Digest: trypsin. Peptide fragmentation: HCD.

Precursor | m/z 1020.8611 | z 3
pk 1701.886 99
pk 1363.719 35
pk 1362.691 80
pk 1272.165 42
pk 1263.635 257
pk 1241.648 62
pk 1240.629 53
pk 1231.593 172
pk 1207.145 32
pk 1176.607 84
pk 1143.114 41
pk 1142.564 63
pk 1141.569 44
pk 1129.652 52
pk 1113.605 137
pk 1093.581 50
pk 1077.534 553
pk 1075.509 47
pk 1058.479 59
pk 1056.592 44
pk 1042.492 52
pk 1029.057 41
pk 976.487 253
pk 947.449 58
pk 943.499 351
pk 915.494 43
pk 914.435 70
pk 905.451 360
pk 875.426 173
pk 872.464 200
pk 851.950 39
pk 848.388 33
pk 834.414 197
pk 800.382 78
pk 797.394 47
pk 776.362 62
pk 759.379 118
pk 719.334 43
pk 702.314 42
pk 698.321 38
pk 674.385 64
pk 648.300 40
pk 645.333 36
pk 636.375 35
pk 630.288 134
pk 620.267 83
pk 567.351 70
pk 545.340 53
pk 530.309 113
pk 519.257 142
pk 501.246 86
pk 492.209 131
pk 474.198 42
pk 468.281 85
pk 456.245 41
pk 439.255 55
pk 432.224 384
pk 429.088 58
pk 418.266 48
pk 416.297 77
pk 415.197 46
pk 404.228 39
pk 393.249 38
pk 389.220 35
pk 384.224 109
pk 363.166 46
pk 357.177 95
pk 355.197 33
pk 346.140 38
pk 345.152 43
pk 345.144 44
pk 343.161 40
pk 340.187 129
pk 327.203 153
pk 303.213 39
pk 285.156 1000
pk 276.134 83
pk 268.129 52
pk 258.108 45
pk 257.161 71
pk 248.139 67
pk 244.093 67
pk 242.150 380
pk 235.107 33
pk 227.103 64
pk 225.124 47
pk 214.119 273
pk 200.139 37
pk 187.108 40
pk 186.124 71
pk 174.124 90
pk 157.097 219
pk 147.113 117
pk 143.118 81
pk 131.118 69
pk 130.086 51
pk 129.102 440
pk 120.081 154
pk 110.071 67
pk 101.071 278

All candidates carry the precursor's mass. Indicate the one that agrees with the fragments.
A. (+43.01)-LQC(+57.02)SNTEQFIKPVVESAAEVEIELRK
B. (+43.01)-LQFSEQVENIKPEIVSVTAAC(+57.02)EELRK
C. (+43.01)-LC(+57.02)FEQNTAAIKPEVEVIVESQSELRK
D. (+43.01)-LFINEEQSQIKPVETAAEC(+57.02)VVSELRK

B, i.e. (+43.01)-LQFSEQVENIKPEIVSVTAAC(+57.02)EELRK. Matched b and y ions: 6 for A, 25 for B, 7 for C and 7 for D.

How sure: 0.99
What each peak is: [(285.156, "b2"), (1077.534, "y9"), (129.102, "a1"), (432.224, "b3"), (905.451, "y7"), (101.071, "immonium Q"), (1263.635, "y11"), (976.487, "y8"), (157.097, "b1"), (834.414, "y6"), (875.426, "b7"), (1231.593, "b10"), (120.081, "immonium F"), (519.257, "b4"), (630.288, "b5-H2O"), (492.209, "internal QFSE"), (340.187, "internal PEI"), (147.113, "y1"), (1701.886, "y15"), (357.177, "internal EQV"), (501.246, "b4-H2O"), (468.281, "internal IKPE"), (1176.607, "y10"), (276.134, "internal QF"), (416.297, "y3"), (257.161, "a2"), (248.139, "internal QF-CO"), (244.093, "internal EN"), (227.103, "internal PE"), (674.385, "y5"), (776.362, "b6"), (439.255, "internal PEIV"), (545.340, "y4"), (268.129, "b2-NH3"), (130.086, "y1-NH3"), (1093.581, "y19++"), (363.166, "internal QFS"), (415.197, "b3-NH3"), (258.108, "internal EQ"), (915.494, "y16++"), (456.245, "internal VENI"), (1029.057, "y18++"), (1143.114, "y20++"), (187.108, "internal VS"), (343.161, "internal VEN"), (648.300, "b5"), (303.213, "y2"), (404.228, "a3"), (200.139, "y3-NH3++"), (355.197, "internal KPE"), (235.107, "internal FS"), (1207.145, "y21++")]